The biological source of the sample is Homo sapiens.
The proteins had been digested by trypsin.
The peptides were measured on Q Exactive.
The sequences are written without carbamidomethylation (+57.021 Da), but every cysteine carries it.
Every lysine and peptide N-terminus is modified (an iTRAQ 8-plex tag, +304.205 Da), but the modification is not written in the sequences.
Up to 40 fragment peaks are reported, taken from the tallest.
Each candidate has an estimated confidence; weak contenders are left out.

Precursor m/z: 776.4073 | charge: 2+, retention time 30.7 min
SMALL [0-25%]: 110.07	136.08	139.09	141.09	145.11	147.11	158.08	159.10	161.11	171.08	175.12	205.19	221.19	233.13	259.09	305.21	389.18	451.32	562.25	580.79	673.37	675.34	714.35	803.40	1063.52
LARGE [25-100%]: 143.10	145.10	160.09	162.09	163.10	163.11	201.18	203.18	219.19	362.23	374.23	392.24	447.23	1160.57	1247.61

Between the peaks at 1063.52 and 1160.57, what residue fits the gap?
The spacing of 97.05 matches proline (P), whose residue mass is 97.05.

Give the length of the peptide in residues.
Residue count: 11.

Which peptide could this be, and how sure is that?
SPPYQLDSQGR
Confidence: 99%

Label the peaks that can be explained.
- y1, 175.12
- y4, 447.23
- y5, 562.25
- y6, 675.34
- y7, 803.40
- y9, 1063.52
- y10, 1160.57
- y10(2+), 580.79
- b1, 392.24
- internal PYQ, 389.18
- internal PPYQLD, 714.35
- Imm-Y, 136.08

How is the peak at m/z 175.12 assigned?
That's y1 at m/z 175.12, in other words the last residue (R), charge 1+.